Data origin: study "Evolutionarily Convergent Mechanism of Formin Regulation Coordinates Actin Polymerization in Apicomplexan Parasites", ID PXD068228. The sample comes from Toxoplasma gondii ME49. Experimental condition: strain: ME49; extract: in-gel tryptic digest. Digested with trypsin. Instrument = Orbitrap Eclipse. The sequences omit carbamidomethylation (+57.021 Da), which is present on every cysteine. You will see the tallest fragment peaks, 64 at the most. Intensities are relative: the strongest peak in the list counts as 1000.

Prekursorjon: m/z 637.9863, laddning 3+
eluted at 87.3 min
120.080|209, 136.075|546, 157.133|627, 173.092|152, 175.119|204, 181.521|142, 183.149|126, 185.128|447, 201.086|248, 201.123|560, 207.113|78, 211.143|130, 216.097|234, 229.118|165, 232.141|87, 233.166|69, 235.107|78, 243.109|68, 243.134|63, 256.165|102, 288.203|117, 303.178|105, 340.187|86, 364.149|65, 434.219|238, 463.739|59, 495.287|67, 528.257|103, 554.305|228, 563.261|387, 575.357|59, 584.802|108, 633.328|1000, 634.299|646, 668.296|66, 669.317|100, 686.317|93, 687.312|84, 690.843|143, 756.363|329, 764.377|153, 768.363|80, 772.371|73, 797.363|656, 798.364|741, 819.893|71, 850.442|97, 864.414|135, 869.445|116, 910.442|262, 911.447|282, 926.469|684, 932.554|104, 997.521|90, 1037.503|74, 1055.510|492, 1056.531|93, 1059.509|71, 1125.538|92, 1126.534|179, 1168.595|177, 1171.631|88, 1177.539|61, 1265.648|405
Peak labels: 175.119 [y1], 288.203 [y2], 554.305 [y4], 756.363 [y6], 869.445 [y7], 926.469 [y8], 463.739 [y8^2], 1055.510 [y9], 528.257 [y9^2], 1168.595 [y10], 584.802 [y10^2], 1265.648 [y11], 633.328 [y11^2], 690.843 [y12^2], 764.377 [y13^2], 864.414 [y15^2], 185.128 [b2], 256.165 [b3], 1037.503 [y9-H2O], 819.893 [y14-H2O^2], 157.133 [a2], 173.092 [int. AE-CO], 183.149 [int. PL-CO], 201.086 [int. AE], 201.123 [int. LS], 211.143 [int. PL], 243.134 [int. LE], 340.187 [int. PLE], 120.080 [Imm-F]
ID: ALAEFDPLEGLSDHEIR - 99%
Molecular formula: C84H130N22O29; Residues whose order the peaks leave open: A1-L2, S12-D13, H14-E15
Probable second peptide in the scan: DISQNGAVSQLYAEMAGR/3 at m/z 637.31, with 229.118 [b2], 232.141 [y2], 303.178 [y3], 434.219 [y4], 563.261 [y5], 634.299 [y6], 797.363 [y7], 910.442 [y8], 1125.538 [y10]